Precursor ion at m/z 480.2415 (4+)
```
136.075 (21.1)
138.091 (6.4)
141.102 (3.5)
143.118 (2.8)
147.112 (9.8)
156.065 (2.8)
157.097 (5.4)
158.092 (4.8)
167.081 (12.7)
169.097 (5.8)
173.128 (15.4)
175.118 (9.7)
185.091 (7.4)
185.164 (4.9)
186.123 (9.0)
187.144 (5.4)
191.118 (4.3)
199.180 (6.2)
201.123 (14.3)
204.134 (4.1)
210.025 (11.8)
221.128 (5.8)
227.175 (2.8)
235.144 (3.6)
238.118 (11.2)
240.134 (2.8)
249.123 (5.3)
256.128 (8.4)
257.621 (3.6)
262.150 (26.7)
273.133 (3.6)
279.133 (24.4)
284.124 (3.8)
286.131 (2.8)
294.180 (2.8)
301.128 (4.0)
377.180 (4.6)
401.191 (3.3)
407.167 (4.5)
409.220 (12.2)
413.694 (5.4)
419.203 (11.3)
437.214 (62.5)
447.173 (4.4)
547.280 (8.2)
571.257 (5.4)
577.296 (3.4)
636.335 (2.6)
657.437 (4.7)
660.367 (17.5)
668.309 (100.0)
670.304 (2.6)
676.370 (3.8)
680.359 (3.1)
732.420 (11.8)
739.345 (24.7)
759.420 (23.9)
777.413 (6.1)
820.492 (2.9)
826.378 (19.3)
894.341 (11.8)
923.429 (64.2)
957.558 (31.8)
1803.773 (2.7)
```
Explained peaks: 136.075 (imm. Y), 141.102 (int AP-CO), 143.118 (a1+), 157.097 (int PS-CO), 158.092 (y1-NH3+), 167.081 (int PS-H2O), 169.097 (int AP), 173.128 (int VT-CO), 175.118 (y1+), 185.091 (int PS), 201.123 (int VT), 221.128 (int TF-CO), 238.118 (int APS-H2O), 249.123 (int TF), 256.128 (int APS), 257.621 (y4++), 262.150 (y2+), 286.131 (y5++), 377.180 (y3+), 407.167 (int PGHD), 413.694 (y8++), 571.257 (y5+), 577.296 (b4+), 668.309 (y6+), 676.370 (b5+), 739.345 (y7+), 777.413 (b6+), 826.378 (y8+), 923.429 (y9+)
Top hit: (cam)-IDKYVTFAPSAPGHDSR (tentative, 60%) / ID(cam)KYVTFAPSAPGHDSR (speculative, 10%) / other (speculative, 30%)
These differ only in where the modification sits.
Measured neutral mass: 1916.937 Da

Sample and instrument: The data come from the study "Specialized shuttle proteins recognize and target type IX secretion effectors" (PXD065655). Taxon: Flavobacterium johnsoniae. Cleaved with trypsin. MS used: Q Exactive Plus. Where isotope peaks gave a fragment's charge, it was converted to its singly charged m/z.